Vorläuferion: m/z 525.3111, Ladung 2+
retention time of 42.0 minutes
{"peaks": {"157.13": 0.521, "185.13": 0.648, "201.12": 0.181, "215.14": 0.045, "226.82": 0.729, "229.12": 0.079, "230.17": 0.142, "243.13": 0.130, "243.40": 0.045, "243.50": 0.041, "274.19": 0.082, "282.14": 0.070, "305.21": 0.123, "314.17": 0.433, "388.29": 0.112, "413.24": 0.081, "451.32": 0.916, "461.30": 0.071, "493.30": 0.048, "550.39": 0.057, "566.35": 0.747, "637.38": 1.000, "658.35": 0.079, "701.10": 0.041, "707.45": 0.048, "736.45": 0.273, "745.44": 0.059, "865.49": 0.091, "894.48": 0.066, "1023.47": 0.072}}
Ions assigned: 637.38 is y3, 451.32 is y1, 566.35 is y2, 185.13 is b2, 157.13 is a2, 314.17 is b3, 736.45 is y4, 201.12 is EV-CO internal, 243.13 is LE internal, 305.21 is cleaved tag, 865.49 is y5, 413.24 is b4, 229.12 is EV internal, 215.14 is LE-CO internal
Candidate peptides:
* ALEVADK(tmtpro) (98%)
Modified residues: a TMTpro tag on K7
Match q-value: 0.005
Precursor neutral mass: 1048.608 Da

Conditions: The protease used was trypsin. Which instrument? Orbitrap Fusion Lumos.